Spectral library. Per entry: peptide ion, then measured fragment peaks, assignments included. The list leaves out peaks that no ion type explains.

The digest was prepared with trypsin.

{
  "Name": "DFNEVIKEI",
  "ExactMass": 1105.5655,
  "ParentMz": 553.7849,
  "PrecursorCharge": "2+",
  "peakList": [[235.102, 8677, "a2"], [243.130, 831, "y2-H2O"], [263.100, 1671, "b2"], [341.254, 1292, "internal-VIK"], [343.160, 5967, "internal-NEV"], [359.128, 721, "b3-H2O"], [371.223, 1411, "y3-H2O"], [377.148, 691, "b3"], [389.234, 3943, "y3"], [456.241, 1211, "internal-NEVI"], [487.759, 440, "y8-NH3^2"], [489.157, 1532, "b4-NH3"], [502.318, 6025, "y4"], [506.183, 7739, "b4"], [588.226, 1492, "b5-NH3"], [601.385, 7759, "y5"], [605.249, 2563, "b5"], [718.338, 1862, "b6"], [730.428, 8110, "y6"], [827.443, 1461, "y7-NH3"], [844.471, 10000, "y7"], [975.479, 440, "b8"]]
}
Assignment confidence: confident

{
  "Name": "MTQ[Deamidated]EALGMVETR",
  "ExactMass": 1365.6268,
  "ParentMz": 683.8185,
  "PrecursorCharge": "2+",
  "peakList": [[231.095, 287, "internal-TQ[Deamidated]"], [233.090, 160, "b2"], [276.164, 353, "y2"], [312.117, 224, "internal-Q[Deamidated]EA-H2O"], [314.167, 304, "internal-EAL"], [330.126, 464, "internal-Q[Deamidated]EA"], [344.122, 992, "b3-H2O"], [345.115, 285, "b3-NH3"], [360.138, 1226, "internal-TQ[Deamidated]E"], [362.134, 551, "b3"], [405.208, 582, "y3"], [431.171, 858, "internal-TQ[Deamidated]EA"], [463.180, 304, "a4"], [473.162, 181, "b4-H2O"], [487.244, 191, "y4-NH3"], [491.177, 1320, "b4"], [504.270, 1449, "y4"], [544.200, 848, "b5-H2O"], [558.765, 332, "y10-H2O^2"], [562.212, 1375, "b5"], [567.773, 170, "y10^2"], [568.270, 179, "y10^2 13C"], [609.788, 181, "y11-NH3^2"], [617.302, 215, "y5-H2O"], [635.310, 1718, "y5"], [647.303, 226, "a6"], [657.288, 1525, "b6-H2O"], [674.331, 146, "y6-H2O"], [674.812, 287, "p-H2O^2"], [675.302, 945, "b6"], [692.336, 10000, "y6"], [732.323, 818, "b7"], [805.419, 5625, "y7"], [863.353, 382, "b8"], [876.455, 3267, "y8"], [962.437, 179, "b9"], [987.495, 415, "y9-H2O"], [1005.500, 2180, "y9"], [1134.548, 681, "y10"], [1366.635, 1940, "p"]]
}
Assignment confidence: confident